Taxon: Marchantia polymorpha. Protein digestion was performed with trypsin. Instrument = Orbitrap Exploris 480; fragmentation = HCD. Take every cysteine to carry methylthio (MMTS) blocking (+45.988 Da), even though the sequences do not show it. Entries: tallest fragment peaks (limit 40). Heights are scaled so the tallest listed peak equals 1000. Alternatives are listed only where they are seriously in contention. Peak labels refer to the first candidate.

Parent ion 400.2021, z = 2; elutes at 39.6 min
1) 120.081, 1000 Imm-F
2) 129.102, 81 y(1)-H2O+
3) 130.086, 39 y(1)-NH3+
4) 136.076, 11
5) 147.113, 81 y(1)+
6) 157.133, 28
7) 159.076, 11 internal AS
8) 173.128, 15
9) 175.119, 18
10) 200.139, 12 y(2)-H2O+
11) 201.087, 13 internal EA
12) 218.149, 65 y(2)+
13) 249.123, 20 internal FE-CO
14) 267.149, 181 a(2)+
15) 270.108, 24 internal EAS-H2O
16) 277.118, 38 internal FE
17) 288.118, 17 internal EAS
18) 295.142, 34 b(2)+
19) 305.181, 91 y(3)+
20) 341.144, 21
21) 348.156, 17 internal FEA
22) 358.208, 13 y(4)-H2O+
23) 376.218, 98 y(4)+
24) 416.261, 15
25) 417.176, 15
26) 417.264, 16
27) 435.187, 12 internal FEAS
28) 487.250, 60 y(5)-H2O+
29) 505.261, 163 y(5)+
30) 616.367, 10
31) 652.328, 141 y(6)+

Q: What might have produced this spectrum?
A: FFEASAK (0.99)